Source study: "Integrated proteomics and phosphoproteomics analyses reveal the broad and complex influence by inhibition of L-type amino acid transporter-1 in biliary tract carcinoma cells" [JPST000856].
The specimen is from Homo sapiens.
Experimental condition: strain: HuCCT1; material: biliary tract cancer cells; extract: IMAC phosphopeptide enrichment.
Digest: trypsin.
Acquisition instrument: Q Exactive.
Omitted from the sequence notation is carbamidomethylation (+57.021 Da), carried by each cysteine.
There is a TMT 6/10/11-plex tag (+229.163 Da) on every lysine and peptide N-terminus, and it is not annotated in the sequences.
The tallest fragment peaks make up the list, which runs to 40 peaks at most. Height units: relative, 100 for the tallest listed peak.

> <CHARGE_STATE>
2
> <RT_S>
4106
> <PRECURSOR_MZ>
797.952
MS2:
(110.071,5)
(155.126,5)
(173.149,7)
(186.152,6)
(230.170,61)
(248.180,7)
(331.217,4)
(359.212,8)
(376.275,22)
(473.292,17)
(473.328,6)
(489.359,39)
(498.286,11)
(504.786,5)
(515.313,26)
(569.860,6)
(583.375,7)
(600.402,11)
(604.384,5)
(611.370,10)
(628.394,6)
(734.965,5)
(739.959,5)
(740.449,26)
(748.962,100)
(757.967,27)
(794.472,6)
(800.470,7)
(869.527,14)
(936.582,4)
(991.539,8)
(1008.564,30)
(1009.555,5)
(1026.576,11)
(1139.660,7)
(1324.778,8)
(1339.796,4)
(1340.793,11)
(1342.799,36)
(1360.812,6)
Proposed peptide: ERLPS[Phospho]VDLK
Estimated confidence: very high, 99%
Chemical formula: C62[13C]8H122N15[15N]2O22P
Share of listed intensity explained: 61%
Bond coverage: 6 of 8
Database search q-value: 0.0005
Organism: Homo sapiens
Observed mass: 1593.889 Da
Residues whose order the peaks leave open: P4-V6
Assigned peaks: precursor-H3PO4^2 (748.962), cleaved tag (230.170), y2 (489.359), b7-H3PO4 (1008.564), b2 (515.313), y1 (376.275), y6-H3PO4 (869.527), b2-NH3 (498.286), a3 (600.402), b3-NH3 (611.370), b1 (359.212), b5-H3PO4 (794.472), y8-H3PO4^2 (569.860), b3 (628.394), y3 (604.384), b7-H3PO4^2 (504.786), a1 (331.217)